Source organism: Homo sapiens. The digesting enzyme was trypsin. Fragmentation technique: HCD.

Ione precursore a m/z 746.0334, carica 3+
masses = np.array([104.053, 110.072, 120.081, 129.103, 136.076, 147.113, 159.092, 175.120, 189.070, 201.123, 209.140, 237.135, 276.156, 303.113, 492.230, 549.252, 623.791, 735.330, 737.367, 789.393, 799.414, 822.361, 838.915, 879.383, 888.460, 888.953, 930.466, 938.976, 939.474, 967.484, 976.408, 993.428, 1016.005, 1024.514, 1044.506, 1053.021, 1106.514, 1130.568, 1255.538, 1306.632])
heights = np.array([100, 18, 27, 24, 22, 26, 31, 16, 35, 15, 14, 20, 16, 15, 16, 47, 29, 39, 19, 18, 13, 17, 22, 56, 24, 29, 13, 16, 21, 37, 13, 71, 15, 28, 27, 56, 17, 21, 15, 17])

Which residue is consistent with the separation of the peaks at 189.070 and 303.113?
Peak-to-peak difference 114.043; matches asparagine (N), residue mass 114.043.

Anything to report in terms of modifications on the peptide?
Yes, specifically deamidation on N9.

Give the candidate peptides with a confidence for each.
1. MGNGTVVRN(+0.98)SLLNGSWGSEEK - 0.90

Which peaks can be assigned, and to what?
Imm-M 104.053
y_1-H2O 129.103
y_1 147.113
Imm-W 159.092
b_2 189.070
TV internal 201.123
y_2 276.156
b_3 303.113
y_4 492.230
y_5 549.252
y_6 735.330
y_14^2+ 789.393
y_7 822.361
y_15^2+ 838.915
y_8 879.383
y_16^2+ 888.460
y_17-NH3^2+ 930.466
y_17^2+ 938.976
y_17^2+ isotope 939.474
y_18^2+ 967.484
y_9-NH3 976.408
y_9 993.428
y_19-NH3^2+ 1016.005
y_19^2+ 1024.514
y_20-NH3^2+ 1044.506
y_20^2+ 1053.021
y_10 1106.514
b_11 1130.568
y_12 1306.632